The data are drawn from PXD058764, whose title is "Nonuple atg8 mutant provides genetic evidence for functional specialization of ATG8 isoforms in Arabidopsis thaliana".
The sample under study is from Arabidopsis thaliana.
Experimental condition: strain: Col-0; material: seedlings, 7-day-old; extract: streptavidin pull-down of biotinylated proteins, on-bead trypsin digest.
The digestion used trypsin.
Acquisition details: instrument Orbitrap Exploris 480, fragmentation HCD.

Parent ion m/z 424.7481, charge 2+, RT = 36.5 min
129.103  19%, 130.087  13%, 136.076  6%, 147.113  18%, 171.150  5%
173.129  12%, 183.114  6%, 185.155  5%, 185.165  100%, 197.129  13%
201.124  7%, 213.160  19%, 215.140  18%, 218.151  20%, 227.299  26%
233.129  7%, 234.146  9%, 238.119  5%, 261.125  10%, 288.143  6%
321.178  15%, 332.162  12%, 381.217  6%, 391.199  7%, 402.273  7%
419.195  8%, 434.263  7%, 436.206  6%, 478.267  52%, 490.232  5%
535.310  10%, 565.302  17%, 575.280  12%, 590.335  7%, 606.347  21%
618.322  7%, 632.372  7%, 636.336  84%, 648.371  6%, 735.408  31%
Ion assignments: {"y1-18": 129.10, "y1-17": 130.09, "Imm-Y": 136.08, "y1": 147.11, "a2": 185.17, "y2-17": 201.12, "b2": 213.16, "y2": 218.15, "internal PY-28": 233.13, "internal PY": 261.13, "internal PYA": 332.16, "y3": 381.22, "internal ASPY": 419.20, "y4": 478.27, "y5": 565.30, "y6-18": 618.32, "y6": 636.34, "y7": 735.41}
First choice: IVASPYAK
Confidence in the match: high, 99%
Elemental formula: C40H65N9O11 | Calculated monoisotopic mass: 847.4804 Da | Mass error: +1.5 ppm | Matched intensity: 67% | Backbone bonds with an ion: 7 of 7 | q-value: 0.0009 | Precursor neutral mass: 847.482 Da | Order taken from the database: none